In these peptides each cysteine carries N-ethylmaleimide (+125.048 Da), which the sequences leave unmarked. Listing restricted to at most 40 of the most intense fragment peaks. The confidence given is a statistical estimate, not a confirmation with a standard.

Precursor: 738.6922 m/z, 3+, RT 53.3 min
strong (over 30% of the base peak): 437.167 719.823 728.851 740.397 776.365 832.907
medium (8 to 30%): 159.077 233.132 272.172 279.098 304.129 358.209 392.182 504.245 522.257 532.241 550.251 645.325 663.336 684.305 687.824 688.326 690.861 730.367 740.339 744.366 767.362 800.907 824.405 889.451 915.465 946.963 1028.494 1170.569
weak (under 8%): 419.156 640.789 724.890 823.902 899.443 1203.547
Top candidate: GTYDIIIASDEHHM(ox)EKPGGK (0.99)
Elemental formula: C95H148N26O33S
Error: +5.6 ppm
Share of listed intensity explained: 75%
Protein match: Probable ATP-dependent RNA helicase DDX56 (Ddx56, Q9VRI0)
Order not shown by the fragments: G1-T2, D10-H12, H13-K16, P17-K20
Ions assigned:
159.08 b2
279.10 int. YD
304.13 b3-H2O
358.21 y4
392.18 int. YDI
419.16 b4-H2O
437.17 b4
522.26 a5
532.24 b5-H2O
550.25 b5
640.79 y11++
645.33 b6-H2O
663.34 b6
684.31 y12++
687.82 y13-CH4SO++
688.33 y13-CH4SO++ M+1
719.82 y13++
744.37 y7-H2O
767.36 y14-H2O++
776.37 y14++
800.91 y15-CH4SO++
823.90 y15-H2O++
824.41 y15-H2O++ M+1
832.91 y15++
889.45 y16++
899.44 y8
946.96 y17++
1028.49 y18++

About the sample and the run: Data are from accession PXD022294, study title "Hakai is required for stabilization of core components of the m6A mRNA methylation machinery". Organism: Drosophila melanogaster. Digest: trypsin. MS/MS on Q Exactive Plus, fragmentation by HCD.